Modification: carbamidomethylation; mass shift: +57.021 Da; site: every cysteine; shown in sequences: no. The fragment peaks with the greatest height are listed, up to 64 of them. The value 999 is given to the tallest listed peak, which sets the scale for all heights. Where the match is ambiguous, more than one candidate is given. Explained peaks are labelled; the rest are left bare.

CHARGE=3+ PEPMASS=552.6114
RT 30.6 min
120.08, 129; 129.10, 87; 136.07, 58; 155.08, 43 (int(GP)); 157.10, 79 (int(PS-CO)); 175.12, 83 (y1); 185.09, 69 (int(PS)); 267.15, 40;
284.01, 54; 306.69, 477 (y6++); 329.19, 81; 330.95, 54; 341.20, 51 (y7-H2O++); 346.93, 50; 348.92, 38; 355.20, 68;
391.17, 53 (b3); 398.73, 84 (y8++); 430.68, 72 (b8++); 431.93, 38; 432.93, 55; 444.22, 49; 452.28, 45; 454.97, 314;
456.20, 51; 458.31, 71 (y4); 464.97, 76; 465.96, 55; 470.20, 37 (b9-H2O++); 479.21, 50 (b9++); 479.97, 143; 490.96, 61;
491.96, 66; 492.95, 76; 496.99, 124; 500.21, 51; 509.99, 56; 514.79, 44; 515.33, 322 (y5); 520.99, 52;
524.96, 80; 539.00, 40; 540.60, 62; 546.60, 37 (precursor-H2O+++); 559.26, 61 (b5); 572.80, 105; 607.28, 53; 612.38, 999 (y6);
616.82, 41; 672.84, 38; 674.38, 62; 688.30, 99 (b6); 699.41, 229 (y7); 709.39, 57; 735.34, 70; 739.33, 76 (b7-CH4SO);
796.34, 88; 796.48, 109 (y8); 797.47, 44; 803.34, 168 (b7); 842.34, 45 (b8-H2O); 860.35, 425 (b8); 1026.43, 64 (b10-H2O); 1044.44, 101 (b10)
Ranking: {"M[+15.9949]SRPAEDGPSPGALVR": "99%"}
PTMs: oxidation on M1
Calculated mass: 1654.8097 Da
Mass error: +1.6 ppm
Share of listed intensity explained: 59%
Backbone bonds with an ion: 10 of 15
Observed mass: 1654.812 Da
Order not fixed by the main ion series: M1-R3, P4-A5, A13-V15

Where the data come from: Source organism: Homo sapiens. Fragmentation technique: HCD.